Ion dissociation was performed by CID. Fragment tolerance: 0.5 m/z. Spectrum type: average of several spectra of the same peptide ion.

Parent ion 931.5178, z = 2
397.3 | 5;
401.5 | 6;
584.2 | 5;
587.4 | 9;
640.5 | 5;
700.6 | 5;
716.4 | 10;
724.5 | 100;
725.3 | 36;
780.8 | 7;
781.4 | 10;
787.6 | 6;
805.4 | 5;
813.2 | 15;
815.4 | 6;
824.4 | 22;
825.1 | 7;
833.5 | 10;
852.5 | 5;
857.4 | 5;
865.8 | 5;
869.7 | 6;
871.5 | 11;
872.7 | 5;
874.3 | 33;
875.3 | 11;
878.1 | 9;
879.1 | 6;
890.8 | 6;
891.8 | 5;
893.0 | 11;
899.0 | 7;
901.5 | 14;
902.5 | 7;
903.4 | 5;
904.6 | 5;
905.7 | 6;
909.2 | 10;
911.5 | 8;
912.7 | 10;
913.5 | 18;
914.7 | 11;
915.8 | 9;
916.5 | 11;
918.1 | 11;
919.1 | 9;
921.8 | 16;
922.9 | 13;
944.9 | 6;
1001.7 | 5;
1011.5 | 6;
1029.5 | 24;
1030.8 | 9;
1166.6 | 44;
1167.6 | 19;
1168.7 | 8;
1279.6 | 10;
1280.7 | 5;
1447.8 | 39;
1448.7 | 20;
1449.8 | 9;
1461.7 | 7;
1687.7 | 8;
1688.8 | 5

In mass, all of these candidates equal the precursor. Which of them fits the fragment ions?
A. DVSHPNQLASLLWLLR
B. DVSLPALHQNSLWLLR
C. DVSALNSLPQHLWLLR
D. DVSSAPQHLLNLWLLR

The answer is DVSLPALHQNSLWLLR, option B.

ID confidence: 0.99
Ions assigned:
397.3	b4-H2O
587.4	y4
640.5	y10++
700.6	y5
724.5	y12++
781.4	y13++
787.6	y6
805.4	a8
815.4	b8-H2O
824.4	y14++
833.5	b8
874.3	y15++
901.5	y7
902.5	y7 iso1
1011.5	y8-H2O
1029.5	y8
1166.6	y9
1167.6	y9 iso1
1279.6	y10
1280.7	y10 iso1
1447.8	y12
1448.7	y12 iso1
1461.7	b13